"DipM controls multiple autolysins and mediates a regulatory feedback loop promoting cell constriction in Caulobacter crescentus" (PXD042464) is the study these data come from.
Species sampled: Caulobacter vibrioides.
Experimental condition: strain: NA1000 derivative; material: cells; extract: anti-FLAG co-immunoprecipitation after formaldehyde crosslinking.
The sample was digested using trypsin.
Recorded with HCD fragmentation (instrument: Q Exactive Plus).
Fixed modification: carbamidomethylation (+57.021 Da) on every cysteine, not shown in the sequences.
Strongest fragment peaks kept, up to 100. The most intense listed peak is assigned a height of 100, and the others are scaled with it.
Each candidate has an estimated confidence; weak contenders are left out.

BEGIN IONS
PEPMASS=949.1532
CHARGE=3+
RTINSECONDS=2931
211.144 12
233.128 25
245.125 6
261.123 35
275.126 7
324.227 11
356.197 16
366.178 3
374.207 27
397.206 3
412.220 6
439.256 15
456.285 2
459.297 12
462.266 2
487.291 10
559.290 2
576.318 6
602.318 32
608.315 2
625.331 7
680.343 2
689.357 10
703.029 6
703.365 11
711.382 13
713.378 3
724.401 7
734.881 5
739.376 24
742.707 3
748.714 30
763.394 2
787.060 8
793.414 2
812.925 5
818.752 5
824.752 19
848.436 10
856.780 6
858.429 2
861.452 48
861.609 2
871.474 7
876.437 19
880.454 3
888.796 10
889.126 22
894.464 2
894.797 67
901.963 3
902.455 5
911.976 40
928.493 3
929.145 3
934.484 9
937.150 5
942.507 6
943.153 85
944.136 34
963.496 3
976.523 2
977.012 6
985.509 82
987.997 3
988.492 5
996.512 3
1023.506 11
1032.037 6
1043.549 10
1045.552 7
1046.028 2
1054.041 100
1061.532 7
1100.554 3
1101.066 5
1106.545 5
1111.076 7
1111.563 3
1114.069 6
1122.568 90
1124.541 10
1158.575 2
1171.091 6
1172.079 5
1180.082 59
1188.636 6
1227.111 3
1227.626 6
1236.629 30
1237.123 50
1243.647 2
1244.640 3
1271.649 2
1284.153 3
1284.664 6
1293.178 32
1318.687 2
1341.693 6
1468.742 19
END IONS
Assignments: 211.14 -> internal PL; 233.13 -> a2; 245.13 -> y2-NH3; 261.12 -> b2; 275.13 -> internal HH; 324.23 -> internal PLL; 356.20 -> b3-H2O; 366.18 -> internal LDH; 374.21 -> b3; 439.26 -> internal PLLD; 459.30 -> a4; 462.27 -> y4; 487.29 -> b4; 576.32 -> internal PLLDH; 602.32 -> b5; 625.33 -> y5; 689.36 -> b11(2+); 711.38 -> a6; 713.38 -> internal PLLDHH; 724.40 -> y6; 734.88 -> y14(2+); 739.38 -> b6; 812.93 -> y15(2+); 824.75 -> y22(3+); 848.44 -> a7; 858.43 -> b7-H2O; 861.45 -> y16(2+); 871.47 -> y7; 876.44 -> b7; 894.80 -> y24(3+); 901.96 -> b16(2+); 911.98 -> y17(2+); 942.51 -> y8; 943.15 -> prec-H2O(3+); 985.51 -> y18(2+); 988.00 -> b18(2+); 988.49 -> b18(2+) 13C; 1023.51 -> b8; 1043.55 -> y9; 1054.04 -> y19(2+); 1061.53 -> b19(2+); 1106.55 -> b9-H2O; 1122.57 -> y20(2+); 1124.54 -> b9; 1180.08 -> y21(2+); 1227.11 -> b22-H2O(2+); 1227.63 -> y22-H2O(2+); 1236.63 -> y22(2+); 1237.12 -> y22(2+) 13C; 1284.15 -> b23-NH3(2+); 1284.66 -> y23-NH3(2+); 1293.18 -> y23(2+); 1341.69 -> y24(2+); 1468.74 -> y14
Top candidate: YPLLDHHFTPRPGAAETAFVYSISR
Probability correct: 99%
Modified residues: none
Chemical formula: C132H193N35O36
Theoretical neutral mass: 2844.4347 Da
Error: +1.1 ppm
Share of listed intensity explained: 81%
Backbone bonds with an ion: 17 of 24
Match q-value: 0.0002
Protein's organism: Caulobacter vibrioides